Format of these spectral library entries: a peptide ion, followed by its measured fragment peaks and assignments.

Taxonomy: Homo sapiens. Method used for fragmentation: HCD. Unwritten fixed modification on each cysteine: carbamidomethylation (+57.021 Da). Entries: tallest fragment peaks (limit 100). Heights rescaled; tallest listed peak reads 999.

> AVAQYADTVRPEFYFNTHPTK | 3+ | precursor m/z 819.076
101.071	140	immonium Q
110.072	625	immonium H
120.081	296	immonium F
129.103	355	y1-H2O
130.086	56	y1-NH3
136.076	232	immonium Y
143.118	999	a2
147.113	240	y1
169.134	88	?
171.113	803	b2
175.119	127	?
183.077	108	?
183.149	364	?
185.128	48	?
185.165	330	?
199.109	62	int PT
199.145	48	?
200.103	301	int AQ
204.087	39	?
204.135	45	?
209.093	43	?
211.144	337	?
213.160	144	?
214.119	253	?
223.033	101	?
226.119	51	?
235.118	121	int HP
240.135	60	?
242.150	159	b3
244.130	38	?
248.160	53	y2
249.159	48	?
258.146	53	?
259.177	52	?
260.198	177	?
261.159	108	?
272.171	146	?
285.157	277	?
299.173	46	int VAQ
327.205	88	y3-H2O
339.203	57	?
345.214	579	y3
358.211	59	?
363.169	40	int AQY
370.210	38	b4
381.225	166	?
390.201	39	?
413.240	54	?
430.305	205	?
447.224	335	?
459.258	60	?
482.271	39	y4
524.269	578	?
532.312	276	?
538.225	38	?
559.345	117	?
560.309	353	?
583.288	38	?
589.277	277	?
645.396	45	?
673.395	57	?
690.324	168	?
700.306	198	?
733.020	39	?
751.368	48	?
800.430	39	?
837.395	289	?
857.404	37	?
868.937	195	y14^2+
888.468	42	?
889.453	45	?
921.427	41	?
926.455	129	y15^2+
926.953	159	y15^2+ iso1
950.481	105	?
952.961	37	y16-H2O^2+
953.456	103	y16-NH3^2+
954.591	44	?
961.976	356	y16^2+
978.953	45	b17-NH3^2+
979.455	130	?
1015.540	41	?
1016.550	58	?
1034.982	41	y17-NH3^2+
1035.544	61	?
1043.503	624	y17^2+
1047.535	243	?
1099.018	144	y18-NH3^2+
1100.489	39	?
1107.528	118	y18^2+
1134.535	97	y19-NH3^2+
1143.064	249	y19^2+
1148.650	39	?
1155.552	46	?
1211.674	126	?
1212.670	172	?
1259.686	53	?
1578.742	49	?
1713.783	41	?
1741.803	50	b15-NH3
ID confidence: 0.99

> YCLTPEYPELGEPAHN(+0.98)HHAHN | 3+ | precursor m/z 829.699
110.071	54	immonium H
133.043	42	immonium C(cam)
136.076	572	immonium Y
181.097	639	int TP-H2O
187.145	41	int LT-CO
199.108	171	int TP
207.113	82	?
209.104	72	int AH
215.139	113	int LT
227.103	601	int PE
233.092	80	?
244.130	54	?
246.127	96	int CL-CO
261.124	38	int YP
265.119	37	?
270.120	207	y2
274.123	80	int CL
284.125	30	int GEP
288.203	84	?
296.107	220	a2
307.075	177	?
310.141	32	int TPE-H2O
312.157	52	?
324.101	999	b2
328.150	112	int TPE
340.186	75	int PEL
341.157	118	y3
346.177	161	?
357.159	92	int CLT-H2O
360.191	38	?
362.173	43	?
375.170	162	int CLT
390.167	287	int PEY
421.184	23	int PAHN(+0.98)
437.185	148	b3
461.190	46	y4-NH3
463.220	42	?
478.216	126	y4
491.215	41	int TPEY
492.227	31	?
503.249	26	int YPEL
510.238	29	a4
518.230	32	y9^2+
520.224	52	b4-H2O
526.250	108	int PELGE
538.233	100	b4
580.238	29	?
588.267	22	?
598.249	45	y5-NH3
615.275	262	y5
657.233	26	?
689.311	34	?
701.356	76	?
714.823	49	?
729.346	76	int PEYPEL
730.302	179	y6
766.337	45	?
771.843	45	y14-H2O^2+
772.347	73	y14-H2O^2+ iso1
780.851	149	y14^2+
784.301	24	?
805.361	38	?
831.399	40	?
862.377	57	y15^2+
867.357	52	y7
915.404	51	?
938.397	30	y8
946.423	46	?
966.422	39	y17-H2O^2+
975.430	91	y17^2+
1017.437	61	y18-NH3^2+
1018.433	80	y9-NH3
1024.727	24	?
1025.949	42	y18^2+
1035.451	260	y9
1065.477	23	?
1083.475	35	?
1089.458	23	?
1110.016	23	?
1146.468	39	?
1164.486	37	y10
1187.498	22	?
1203.492	32	?
1204.480	39	y11-NH3
1220.546	63	?
1221.516	213	y11
1291.574	46	?
1334.595	89	y12
1335.597	94	y12 iso1
1336.573	34	?
1426.602	34	?
1426.783	37	?
1427.658	36	?
1472.622	33	?
1542.667	44	?
1543.652	49	?
1560.695	184	y14
1562.678	42	?
1609.629	23	?
1750.754	23	?
ID confidence: 0.99

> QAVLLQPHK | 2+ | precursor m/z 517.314
110.072	60	immonium H
129.103	168	y1-H2O
130.087	54	y1-NH3
147.113	112	y1
154.098	155	?
155.082	157	?
156.078	13	?
166.062	38	?
171.114	14	int AV
172.109	222	a2
182.093	310	b2-H2O
182.109	13	?
183.078	72	b2-NH3
185.166	50	int VL-CO
191.085	11	?
199.182	39	int LL-CO
200.104	257	b2
200.141	22	?
207.125	93	int PH-CO
213.161	44	int VL
219.150	14	?
227.177	32	int LL
235.120	309	int PH
242.151	44	int LQ
253.131	69	?
254.152	93	?
266.163	114	y2-H2O
281.162	178	b3-H2O
282.144	136	b3-NH3
284.173	198	y2
284.201	14	?
294.158	28	?
299.173	212	b3
311.690	16	y5^2+
326.245	12	int VLL
355.236	28	int LLQ
363.178	24	int QPH
363.216	158	y3-H2O
366.252	26	?
367.235	127	?
368.233	122	y6^2+
381.226	999	y3
394.247	114	b4-H2O
395.230	268	b4-NH3
408.717	48	?
412.258	37	b4
417.763	47	y7^2+
418.226	11	?
418.275	11	?
421.256	56	?
435.254	47	b8-H2O^2+
444.262	104	b8^2+
461.242	13	?
476.265	16	int LQPH
479.336	13	?
491.275	165	y4-H2O
492.259	269	y4-NH3
499.303	74	?
507.332	100	b5-H2O
508.309	766	prec-H2O^2+
509.303	324	?
510.286	29	?
525.350	15	?
589.349	24	?
604.358	30	?
607.366	12	?
618.320	15	?
622.370	530	y5
635.389	192	b6-H2O
706.436	19	?
708.758	13	?
717.443	26	?
718.436	31	?
719.367	14	?
735.454	552	y6
816.402	17	?
817.511	10	?
834.522	385	y7
869.501	30	b8-H2O
887.511	30	b8
905.559	94	y8
ID confidence: 0.99